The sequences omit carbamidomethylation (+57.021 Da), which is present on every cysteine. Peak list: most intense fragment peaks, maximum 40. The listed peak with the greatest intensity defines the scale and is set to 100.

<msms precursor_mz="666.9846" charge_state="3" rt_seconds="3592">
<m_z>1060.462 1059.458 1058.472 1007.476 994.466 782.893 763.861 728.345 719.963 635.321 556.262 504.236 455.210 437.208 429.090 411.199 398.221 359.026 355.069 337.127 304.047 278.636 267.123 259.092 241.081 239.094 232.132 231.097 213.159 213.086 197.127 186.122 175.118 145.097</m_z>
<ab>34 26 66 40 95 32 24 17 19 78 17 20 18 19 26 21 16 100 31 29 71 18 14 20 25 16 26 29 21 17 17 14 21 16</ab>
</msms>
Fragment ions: 994.466: y8-CH4SO; 1058.472: y8; 231.097: a2; 241.081: b2-H2O; 763.861: y12²⁺; 175.118: y1; 259.092: b2; 278.636: y4²⁺; 455.210: b4-H2O; 556.262: y4; 728.345: y11²⁺
Rank 1: EELTAFLHPEEFPHM(ox)R
How sure: highly likely, 90%
Modifications: oxidation on M15
Monoisotopic mass: 1997.9305 Da
Intensity explained: 33%
Neutral mass: 1997.932 Da

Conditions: Enzyme: trypsin. The instrument used was Q Exactive HF.